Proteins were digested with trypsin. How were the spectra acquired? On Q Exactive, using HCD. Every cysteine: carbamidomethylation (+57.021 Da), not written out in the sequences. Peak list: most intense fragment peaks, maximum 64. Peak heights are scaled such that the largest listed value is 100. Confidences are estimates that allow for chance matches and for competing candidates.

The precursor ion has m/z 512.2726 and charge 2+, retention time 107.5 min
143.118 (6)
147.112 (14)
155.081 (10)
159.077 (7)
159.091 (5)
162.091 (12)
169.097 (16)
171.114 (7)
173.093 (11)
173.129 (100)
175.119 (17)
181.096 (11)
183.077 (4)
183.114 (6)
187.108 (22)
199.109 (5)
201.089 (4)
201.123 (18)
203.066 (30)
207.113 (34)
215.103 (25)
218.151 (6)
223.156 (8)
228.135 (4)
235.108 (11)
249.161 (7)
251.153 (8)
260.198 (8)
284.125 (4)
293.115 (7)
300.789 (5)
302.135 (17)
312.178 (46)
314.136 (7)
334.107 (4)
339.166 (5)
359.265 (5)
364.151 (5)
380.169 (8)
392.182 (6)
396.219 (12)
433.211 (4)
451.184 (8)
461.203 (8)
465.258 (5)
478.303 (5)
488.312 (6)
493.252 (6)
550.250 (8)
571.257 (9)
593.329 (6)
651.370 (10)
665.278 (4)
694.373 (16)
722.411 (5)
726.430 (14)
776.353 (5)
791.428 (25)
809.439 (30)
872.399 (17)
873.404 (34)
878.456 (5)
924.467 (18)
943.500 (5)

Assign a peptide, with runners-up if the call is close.
1. VDSAYEVIK	0.99

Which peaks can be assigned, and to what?
147.112 is y1; 187.108 is a2; 215.103 is b2; 260.198 is y2; 284.125 is b3-H2O; 302.135 is b3; 359.265 is y3; 364.151 is internal AYE; 392.182 is internal YEV; 396.219 is y7-H2O 2+; 451.184 is internal SAYE; 488.312 is y4; 651.370 is y5; 665.278 is b6; 722.411 is y6; 791.428 is y7-H2O; 809.439 is y7; 924.467 is y8

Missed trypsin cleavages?
Zero missed sites.

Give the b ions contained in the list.
b2, b3 and b6.

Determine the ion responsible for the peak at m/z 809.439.
The signal at m/z 809.439 corresponds to y7, namely the last 7 residues (SAYEVIK), charge 1+.